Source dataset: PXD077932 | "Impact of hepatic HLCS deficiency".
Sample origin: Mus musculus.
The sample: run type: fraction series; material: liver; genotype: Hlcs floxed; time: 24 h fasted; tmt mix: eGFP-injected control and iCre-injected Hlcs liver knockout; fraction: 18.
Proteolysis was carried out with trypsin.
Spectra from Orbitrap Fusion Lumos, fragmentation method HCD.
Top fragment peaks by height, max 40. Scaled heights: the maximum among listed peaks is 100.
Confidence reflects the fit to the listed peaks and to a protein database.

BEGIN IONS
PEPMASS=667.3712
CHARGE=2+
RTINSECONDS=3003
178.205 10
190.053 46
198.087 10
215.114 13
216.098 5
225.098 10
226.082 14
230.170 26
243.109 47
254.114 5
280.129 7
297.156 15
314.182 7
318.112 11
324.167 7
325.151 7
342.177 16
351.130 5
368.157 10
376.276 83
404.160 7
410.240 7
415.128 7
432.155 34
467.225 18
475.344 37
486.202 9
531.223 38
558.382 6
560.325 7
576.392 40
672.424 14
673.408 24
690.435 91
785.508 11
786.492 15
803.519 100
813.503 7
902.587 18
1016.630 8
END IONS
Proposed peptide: [Acetyl]-M[Oxidation]QNVINTVK[TMT6plex] 99%
PTMs: acetylation on the N-terminus, oxidation on M1 and a TMT 6/10/11-plex tag on K9 | Cleavages seen: 8 of 8 | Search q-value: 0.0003
Explained peaks:
190.053 b1
198.087 NT-H2O internal
215.114 QN-CO internal
216.098 NT internal
230.170 tag ion
243.109 QN internal
254.114 b2-CH4SO
318.112 b2
342.177 QNV internal
368.157 b3-CH4SO
376.276 y1
404.160 a3
415.128 b3-NH3
432.155 b3
467.225 b4-CH4SO
475.344 y2
531.223 b4
558.382 y3-H2O
576.392 y3
672.424 y4-H2O
673.408 y4-NH3
690.435 y4
785.508 y5-H2O
786.492 y5-NH3
803.519 y5
902.587 y6
1016.630 y7